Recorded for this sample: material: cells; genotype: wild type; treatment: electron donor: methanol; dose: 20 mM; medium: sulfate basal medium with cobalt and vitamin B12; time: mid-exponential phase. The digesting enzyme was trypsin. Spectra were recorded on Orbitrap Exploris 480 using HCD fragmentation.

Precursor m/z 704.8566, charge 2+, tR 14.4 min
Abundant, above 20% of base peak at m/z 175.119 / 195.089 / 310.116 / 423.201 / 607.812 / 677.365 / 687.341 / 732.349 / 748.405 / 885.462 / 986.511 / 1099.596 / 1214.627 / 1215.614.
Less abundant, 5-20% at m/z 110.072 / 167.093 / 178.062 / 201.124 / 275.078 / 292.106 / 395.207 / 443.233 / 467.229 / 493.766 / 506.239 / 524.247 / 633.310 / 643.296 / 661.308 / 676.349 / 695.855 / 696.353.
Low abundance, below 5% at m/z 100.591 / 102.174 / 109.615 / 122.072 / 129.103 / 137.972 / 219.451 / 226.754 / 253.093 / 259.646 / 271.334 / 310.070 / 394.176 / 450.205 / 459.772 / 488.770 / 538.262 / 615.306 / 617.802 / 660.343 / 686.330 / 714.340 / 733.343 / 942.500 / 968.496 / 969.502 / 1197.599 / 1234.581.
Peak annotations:
| m/z | ion |
|---|---|
| 175.12 | y(1) +R |
| 467.23 | y(3) +YE |
| 677.37 | y(5) +PI |
| 748.41 | y(6) +A |
| 885.46 | y(7) +H |
| 443.23 | y(7) 2+ |
| 986.51 | y(8) +T |
| 493.77 | y(8) 2+ |
| 1099.60 | y(9) +I |
| 1214.63 | y(10) +D |
| 607.81 | y(10) 2+ |
| 676.35 | y(11) 2+ +H |
| 195.09 | b(2) +GH |
| 310.12 | b(3) +D |
| 423.20 | b(4) +I |
| 524.25 | b(5) +T |
| 661.31 | b(6) +H |
| 732.35 | b(7) +A |
| 942.50 | b(9) +PI |
| 1234.58 | b(11) +YE |
| 617.80 | b(11) 2+ |
| 450.21 | y(3)-NH3 |
| 660.34 | y(5)-NH3 |
| 968.50 | y(8)-H2O |
| 969.50 | y(8)-NH3 |
| 1197.60 | y(10)-NH3 |
| 292.11 | b(3)-H2O |
| 506.24 | b(5)-H2O |
| 643.30 | b(6)-H2O |
| 714.34 | b(7)-H2O |
| 167.09 | a(2) |
| 395.21 | a(4) |
| 633.31 | a(6) |
| 695.86 | parent-H2O 2+ |
| 696.35 | parent-NH3 2+ |
| 253.09 | int. HD |
| 110.07 | imm. H |
Peptide call: GHDITHAPIYER (prob. 99%)
Chemical formula: C62H93N19O19
Theoretical neutral mass: 1407.6895 Da
Mass error: +6.5 ppm
Matched intensity: 85%
Backbone bonds with an ion: 9 of 11
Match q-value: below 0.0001
From protein: ABC transporter ATP-binding protein (C3Y92_11285, A0A4P6HKW6)
Protein positions: 64-75
Order not fixed by the main ion series: P8-I9, Y10-E11